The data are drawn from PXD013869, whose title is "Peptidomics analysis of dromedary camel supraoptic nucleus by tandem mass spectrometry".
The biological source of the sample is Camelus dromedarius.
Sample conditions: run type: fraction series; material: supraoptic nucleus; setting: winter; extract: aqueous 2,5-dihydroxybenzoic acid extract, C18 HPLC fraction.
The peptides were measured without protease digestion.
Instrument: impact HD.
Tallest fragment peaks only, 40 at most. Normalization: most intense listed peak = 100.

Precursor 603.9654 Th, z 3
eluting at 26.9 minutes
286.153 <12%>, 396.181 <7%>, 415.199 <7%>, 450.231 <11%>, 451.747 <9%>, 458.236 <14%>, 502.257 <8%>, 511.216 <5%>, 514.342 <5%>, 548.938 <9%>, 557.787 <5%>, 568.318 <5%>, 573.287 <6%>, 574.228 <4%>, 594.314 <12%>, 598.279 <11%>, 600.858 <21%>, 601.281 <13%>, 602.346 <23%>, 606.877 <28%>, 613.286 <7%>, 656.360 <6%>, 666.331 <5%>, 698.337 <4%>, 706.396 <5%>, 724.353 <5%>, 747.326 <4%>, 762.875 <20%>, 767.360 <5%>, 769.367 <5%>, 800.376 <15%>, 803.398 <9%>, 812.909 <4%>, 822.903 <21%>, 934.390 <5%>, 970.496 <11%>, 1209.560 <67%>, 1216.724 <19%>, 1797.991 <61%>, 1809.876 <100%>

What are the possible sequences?
WVESREKQAKGDTEF
Reliability: high

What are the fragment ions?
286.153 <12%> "b2", 396.181 <7%> "y3", 415.199 <7%> "b3", 450.231 <11%> "none", 451.747 <9%> "none", 458.236 <14%> "b7^2", 502.257 <8%> "none", 511.216 <5%> "none", 514.342 <5%> "none", 548.938 <9%> "none", 557.787 <5%> "b9^2", 568.318 <5%> "none", 573.287 <6%> "none", 574.228 <4%> "none", 594.314 <12%> "none", 598.279 <11%> "parent-NH3^3", 600.858 <21%> "none", 601.281 <13%> "none", 602.346 <23%> "none", 606.877 <28%> "none", 613.286 <7%> "none", 656.360 <6%> "none", 666.331 <5%> "none", 698.337 <4%> "y12^2", 706.396 <5%> "none", 724.353 <5%> "none", 747.326 <4%> "none", 762.875 <20%> "y13^2", 767.360 <5%> "y7", 769.367 <5%> "b6-H2O", 800.376 <15%> "none", 803.398 <9%> "y14-H2O^2", 812.909 <4%> "none", 822.903 <21%> "b14^2", 934.390 <5%> "none", 970.496 <11%> "none", 1209.560 <67%> "none", 1216.724 <19%> "none", 1797.991 <61%> "none", 1809.876 <100%> "parent"

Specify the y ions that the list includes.
y3, y7, y12 and y13.

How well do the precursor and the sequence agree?
Compared with the calculated m/z (603.9637), the error amounts to +2.8 ppm.

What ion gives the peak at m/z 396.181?
At m/z 396.181 the ion is y3, which denotes the last 3 residues (TEF), charge 1+.